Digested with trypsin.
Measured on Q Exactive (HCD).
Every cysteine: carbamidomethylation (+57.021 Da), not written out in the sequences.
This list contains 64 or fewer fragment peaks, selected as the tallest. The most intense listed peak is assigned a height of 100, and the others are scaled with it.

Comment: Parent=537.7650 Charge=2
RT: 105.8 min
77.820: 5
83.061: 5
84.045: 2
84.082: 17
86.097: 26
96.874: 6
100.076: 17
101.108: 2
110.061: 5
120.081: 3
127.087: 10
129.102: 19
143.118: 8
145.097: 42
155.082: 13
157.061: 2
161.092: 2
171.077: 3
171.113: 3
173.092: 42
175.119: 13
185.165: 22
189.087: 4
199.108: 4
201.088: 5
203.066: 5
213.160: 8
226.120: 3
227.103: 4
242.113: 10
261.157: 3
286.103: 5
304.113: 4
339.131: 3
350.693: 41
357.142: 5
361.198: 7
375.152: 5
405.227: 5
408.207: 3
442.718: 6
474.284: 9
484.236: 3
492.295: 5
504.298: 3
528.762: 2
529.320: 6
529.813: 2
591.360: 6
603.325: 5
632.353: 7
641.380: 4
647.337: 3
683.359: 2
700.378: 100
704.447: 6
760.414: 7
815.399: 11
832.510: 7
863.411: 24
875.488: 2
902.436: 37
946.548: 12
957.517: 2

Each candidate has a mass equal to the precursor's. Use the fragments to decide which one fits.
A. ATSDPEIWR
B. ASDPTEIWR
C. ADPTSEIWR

A
Matching the b and y ions to the spectrum gives 11 for A, 4 for B and 4 for C.

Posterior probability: 99%
Fragment matches:
m/z 175.119: y1 +R
m/z 361.198: y2 +W
m/z 474.284: y3 +I
m/z 603.325: y4 +E
m/z 700.378: y5 +P
m/z 350.693: y5^2
m/z 815.399: y6 +D
m/z 408.207: y6^2
m/z 902.436: y7 +S
m/z 173.092: b2 +AT
m/z 375.152: b4 +SD
m/z 442.718: y7-H2O^2
m/z 155.082: b2-H2O
m/z 242.113: b3-H2O
m/z 357.142: b4-H2O
m/z 145.097: a2
m/z 528.762: prec-H2O^2
m/z 161.092: int(TS-CO)
m/z 171.077: int(TS-H2O)
m/z 189.087: int(TS)
m/z 199.108: int(PE-CO)
m/z 203.066: int(SD)
m/z 227.103: int(PE)
m/z 286.103: int(TSD-H2O)
m/z 304.113: int(TSD)
m/z 84.045: immonium E-H2O
m/z 86.097: immonium L/I
Apparently also in the isolation window: KNQLVFIGR, 2+, precursor 537.83. Ions: y4 492.295, y5 591.360, y6 704.447, y7 832.510, y8 946.548